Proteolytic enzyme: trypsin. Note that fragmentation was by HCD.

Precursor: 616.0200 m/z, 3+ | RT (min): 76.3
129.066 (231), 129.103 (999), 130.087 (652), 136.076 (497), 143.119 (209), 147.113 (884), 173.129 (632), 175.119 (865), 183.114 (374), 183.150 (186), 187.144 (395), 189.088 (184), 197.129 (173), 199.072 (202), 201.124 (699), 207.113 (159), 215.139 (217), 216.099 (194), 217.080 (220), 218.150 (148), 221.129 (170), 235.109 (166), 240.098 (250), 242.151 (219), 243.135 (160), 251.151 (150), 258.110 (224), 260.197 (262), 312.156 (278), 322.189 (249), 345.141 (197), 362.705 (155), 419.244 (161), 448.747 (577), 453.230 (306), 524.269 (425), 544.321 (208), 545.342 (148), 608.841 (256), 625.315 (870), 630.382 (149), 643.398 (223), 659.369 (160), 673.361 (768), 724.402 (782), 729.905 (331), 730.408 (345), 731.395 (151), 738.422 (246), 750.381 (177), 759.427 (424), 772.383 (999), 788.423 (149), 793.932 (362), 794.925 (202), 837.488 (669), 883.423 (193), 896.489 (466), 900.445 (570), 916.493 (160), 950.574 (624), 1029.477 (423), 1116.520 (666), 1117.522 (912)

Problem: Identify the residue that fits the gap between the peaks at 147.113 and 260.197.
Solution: A difference of 113.084 is observed; it matches leucine or isoleucine (L/I), residue mass 113.084.

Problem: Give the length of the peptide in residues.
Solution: 15 amino acid residues.

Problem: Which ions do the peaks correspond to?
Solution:
- 147.113: y1 +K
- 260.197: y2 +L
- 630.382: y5 +ELQ
- 759.427: y6 +E
- 896.489: y7 +H
- 448.747: y7^2
- 724.402: b6
- 362.705: b6^2
- 837.488: b7 +I
- 419.244: b7^2
- 950.574: b8 +I
- 544.321: b9^2 +H
- 608.841: b10^2 +E
- 673.361: b11^2 +E
- 729.905: b12^2 +L
- 793.932: b13^2 +Q
- 129.103: y1-H2O
- 130.087: y1-NH3
- 731.395: y12-H2O^2
- 175.119: b3-H2O^2
- 183.150: a2
- 730.408: b12^2 isotope

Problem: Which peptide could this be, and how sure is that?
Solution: PIRDIEIIHEELQLK (confident)